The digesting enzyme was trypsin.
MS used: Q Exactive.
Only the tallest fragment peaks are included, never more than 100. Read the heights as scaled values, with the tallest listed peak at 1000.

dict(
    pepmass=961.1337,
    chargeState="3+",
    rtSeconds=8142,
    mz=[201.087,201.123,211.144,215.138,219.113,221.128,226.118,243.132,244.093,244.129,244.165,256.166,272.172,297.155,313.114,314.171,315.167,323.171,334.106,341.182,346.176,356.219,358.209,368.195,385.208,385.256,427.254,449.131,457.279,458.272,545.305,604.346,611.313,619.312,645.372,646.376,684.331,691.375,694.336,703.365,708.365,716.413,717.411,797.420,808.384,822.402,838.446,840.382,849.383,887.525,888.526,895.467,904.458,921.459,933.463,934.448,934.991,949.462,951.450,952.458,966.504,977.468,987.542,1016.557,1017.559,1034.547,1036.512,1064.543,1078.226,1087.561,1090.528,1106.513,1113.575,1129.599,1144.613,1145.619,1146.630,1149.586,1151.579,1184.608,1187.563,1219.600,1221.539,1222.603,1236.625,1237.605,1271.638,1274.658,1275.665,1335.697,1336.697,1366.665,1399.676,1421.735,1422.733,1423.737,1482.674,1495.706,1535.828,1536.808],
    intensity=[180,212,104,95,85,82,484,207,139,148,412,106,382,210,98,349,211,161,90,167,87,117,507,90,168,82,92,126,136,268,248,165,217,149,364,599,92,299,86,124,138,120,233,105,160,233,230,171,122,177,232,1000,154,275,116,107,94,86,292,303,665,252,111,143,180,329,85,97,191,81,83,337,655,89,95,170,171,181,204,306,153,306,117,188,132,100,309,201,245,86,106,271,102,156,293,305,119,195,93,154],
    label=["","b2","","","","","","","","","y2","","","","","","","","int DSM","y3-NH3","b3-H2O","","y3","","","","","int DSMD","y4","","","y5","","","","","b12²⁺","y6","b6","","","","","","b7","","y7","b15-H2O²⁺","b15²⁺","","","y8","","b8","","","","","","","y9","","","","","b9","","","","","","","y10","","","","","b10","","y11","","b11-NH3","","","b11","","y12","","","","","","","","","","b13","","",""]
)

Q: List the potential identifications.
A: LSYSDKNLIDSMDQSAFAGFSFVNPK
Confidence: near certain, 99%

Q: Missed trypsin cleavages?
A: 1, on the C-terminal side of K6.

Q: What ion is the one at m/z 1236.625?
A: The ion b11 accounts for m/z 1236.625: the first 11 residues (LSYSDKNLIDS), charge 1+.

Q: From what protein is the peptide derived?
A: Protein kinase C delta type (PRKCD, Q05655, Homo sapiens), residues 644 to 669.